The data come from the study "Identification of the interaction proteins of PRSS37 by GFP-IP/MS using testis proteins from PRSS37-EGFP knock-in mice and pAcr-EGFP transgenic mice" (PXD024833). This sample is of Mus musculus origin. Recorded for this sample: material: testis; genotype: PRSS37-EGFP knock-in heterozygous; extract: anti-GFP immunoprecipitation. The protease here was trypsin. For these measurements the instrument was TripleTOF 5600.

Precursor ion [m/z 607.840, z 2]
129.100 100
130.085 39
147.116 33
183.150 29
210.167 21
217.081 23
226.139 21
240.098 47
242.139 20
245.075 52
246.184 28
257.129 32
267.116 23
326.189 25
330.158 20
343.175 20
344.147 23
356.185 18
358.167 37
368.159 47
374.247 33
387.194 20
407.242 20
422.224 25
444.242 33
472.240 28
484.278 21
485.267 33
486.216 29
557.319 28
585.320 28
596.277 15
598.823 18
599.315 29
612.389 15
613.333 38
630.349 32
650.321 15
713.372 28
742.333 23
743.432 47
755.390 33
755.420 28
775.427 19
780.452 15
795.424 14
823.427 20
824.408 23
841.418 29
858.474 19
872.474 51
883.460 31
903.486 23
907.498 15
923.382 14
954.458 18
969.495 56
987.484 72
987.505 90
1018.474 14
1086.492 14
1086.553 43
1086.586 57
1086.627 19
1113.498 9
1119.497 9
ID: KVDELQQQVK (99%)
Explained intensity: 45% | Bonds covered: 9 of 9 | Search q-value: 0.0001 | Precursor neutral mass: 1213.665 Da | Order not fixed by the main ion series: none
Peaks accounted for: 129.100 [y1-H2O]; 987.505 [y8]; 1086.586 [y9]; 969.495 [b8]; 872.474 [y7]; 743.432 [y6]; 130.085 [y1-NH3]; 613.333 [y5-NH3]; 147.116 [y1]; 444.242 [a4]; 485.267 [y4-NH3]; 374.247 [y3]; 630.349 [y5]; 486.216 [internal DELQ]; 599.315 [p-NH3^2]; 585.320 [b5]; 713.372 [b6]; 472.240 [b4]; 246.184 [y2]; 824.408 [b7-NH3]; 823.427 [b7-H2O]; 598.823 [p-H2O^2]